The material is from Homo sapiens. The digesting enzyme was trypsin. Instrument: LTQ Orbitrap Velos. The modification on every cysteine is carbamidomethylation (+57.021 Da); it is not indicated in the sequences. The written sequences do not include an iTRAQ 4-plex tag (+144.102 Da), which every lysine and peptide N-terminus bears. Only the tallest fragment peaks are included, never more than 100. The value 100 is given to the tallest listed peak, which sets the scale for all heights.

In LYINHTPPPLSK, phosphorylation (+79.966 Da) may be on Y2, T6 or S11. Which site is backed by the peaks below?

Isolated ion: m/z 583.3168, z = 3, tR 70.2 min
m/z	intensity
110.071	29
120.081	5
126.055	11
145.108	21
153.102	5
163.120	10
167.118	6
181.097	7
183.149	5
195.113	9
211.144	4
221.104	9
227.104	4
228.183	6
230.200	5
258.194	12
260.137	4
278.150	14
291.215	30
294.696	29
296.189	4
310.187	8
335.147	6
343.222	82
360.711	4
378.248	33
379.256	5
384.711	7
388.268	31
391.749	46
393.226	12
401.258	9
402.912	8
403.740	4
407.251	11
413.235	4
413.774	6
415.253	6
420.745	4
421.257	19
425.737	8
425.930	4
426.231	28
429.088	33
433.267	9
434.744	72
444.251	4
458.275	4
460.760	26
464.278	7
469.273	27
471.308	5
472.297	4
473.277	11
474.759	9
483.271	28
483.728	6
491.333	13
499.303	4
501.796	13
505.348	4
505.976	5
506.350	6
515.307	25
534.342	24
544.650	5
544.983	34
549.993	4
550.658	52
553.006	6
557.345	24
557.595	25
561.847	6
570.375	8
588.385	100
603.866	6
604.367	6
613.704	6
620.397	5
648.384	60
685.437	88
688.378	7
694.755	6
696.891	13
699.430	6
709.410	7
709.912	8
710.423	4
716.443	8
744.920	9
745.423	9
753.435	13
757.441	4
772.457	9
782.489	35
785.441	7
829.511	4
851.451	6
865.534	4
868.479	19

T6 accounts for b2 at 421.257, b3 at 534.342 and b4 at 648.384, which Y2 cannot do. y5 2+ at 343.222, y4 at 588.385 and y5 at 685.437: consistent with T6, not with S11. The modified residue is T6: LYINHT(ph)PPPLSK.

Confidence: 0.99
Peak assignments: immonium H 110.071, tag ion 145.108, internal PP-CO 167.118, internal PL-CO 183.149, internal PP 195.113, internal PL 211.144, a1 230.200, b1 258.194, y1 291.215, y4 2+ 294.696, y5 2+ 343.222, y2 378.248, y2 13C 379.256, b5-NH3 2+ 384.711, y6 2+ 391.749, b5 2+ 393.226, b2 421.257, y7-H3PO4 2+ 433.267, b6-H3PO4 2+ 434.744, b7-H3PO4 2+ 483.271, b6 2+ 483.728, y3 491.333, y8-H3PO4 2+ 501.796, a3 506.350, b3 534.342, parent-H3PO4 3+ 550.658, y4-H2O 570.375, y4 588.385, a4 620.397, b4 648.384, y5 685.437, y11-H3PO4 2+ 696.891, a5 757.441, y6 782.489, b5 785.441, y7-H3PO4 865.534, b6-H3PO4 868.479